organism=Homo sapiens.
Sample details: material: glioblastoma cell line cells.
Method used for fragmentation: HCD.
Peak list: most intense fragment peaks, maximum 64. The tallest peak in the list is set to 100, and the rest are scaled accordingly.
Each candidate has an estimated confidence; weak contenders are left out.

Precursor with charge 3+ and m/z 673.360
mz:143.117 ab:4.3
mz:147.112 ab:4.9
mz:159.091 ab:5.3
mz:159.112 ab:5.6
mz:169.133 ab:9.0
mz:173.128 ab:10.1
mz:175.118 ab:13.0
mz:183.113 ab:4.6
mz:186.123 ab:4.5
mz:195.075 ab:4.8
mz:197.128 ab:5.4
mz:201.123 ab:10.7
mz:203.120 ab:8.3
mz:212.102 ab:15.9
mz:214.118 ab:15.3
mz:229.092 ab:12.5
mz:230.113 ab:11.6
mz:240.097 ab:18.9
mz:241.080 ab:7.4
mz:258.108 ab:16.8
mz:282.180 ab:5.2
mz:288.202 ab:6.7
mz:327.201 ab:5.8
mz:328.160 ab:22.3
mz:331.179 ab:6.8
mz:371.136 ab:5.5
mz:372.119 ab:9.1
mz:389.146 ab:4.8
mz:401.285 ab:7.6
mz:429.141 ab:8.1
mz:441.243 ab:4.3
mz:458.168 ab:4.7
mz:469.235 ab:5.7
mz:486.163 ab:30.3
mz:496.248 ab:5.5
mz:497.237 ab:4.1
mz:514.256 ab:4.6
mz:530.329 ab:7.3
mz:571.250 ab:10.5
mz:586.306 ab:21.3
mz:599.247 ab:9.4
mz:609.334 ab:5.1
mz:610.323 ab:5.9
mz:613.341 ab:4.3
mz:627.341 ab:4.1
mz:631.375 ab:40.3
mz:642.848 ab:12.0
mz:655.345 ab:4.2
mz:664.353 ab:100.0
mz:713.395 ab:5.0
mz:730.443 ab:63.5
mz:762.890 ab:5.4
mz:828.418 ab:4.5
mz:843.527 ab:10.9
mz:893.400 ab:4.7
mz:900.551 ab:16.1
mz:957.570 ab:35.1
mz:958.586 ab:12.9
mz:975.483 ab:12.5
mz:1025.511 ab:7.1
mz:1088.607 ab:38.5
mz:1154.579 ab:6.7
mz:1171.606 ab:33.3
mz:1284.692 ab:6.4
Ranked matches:
- N[Deamidated]MGKLKQEMGGIVTELIR, 75%
- NMGKLKQ[Deamidated]EMGGIVTELIR, 20%
Positional isomers that this scan does not fully resolve.
Protein match: CD82 antigen (CD82, P27701)
Taxon: Homo sapiens
Marked peaks under the best match: 173.128 [int(VT-CO)] | 175.118 [y1] | 183.113 [int(VT-H2O)] | 186.123 [int(GK)] | 201.123 [int(VT)] | 230.113 [int(QE-CO)] | 240.097 [int(QE-H2O)] | 258.108 [int(QE)] | 288.202 [y2] | 327.201 [int(GGIV)] | 371.136 [int(QEM-H2O)] | 389.146 [int(QEM)] | 401.285 [y3] | 530.329 [y4] | 609.334 [y11++] | 631.375 [y5] | 664.353 [y12-H2O++] | 730.443 [y6] | 843.527 [y7] | 900.551 [y8] | 957.570 [y9] | 1088.607 [y10]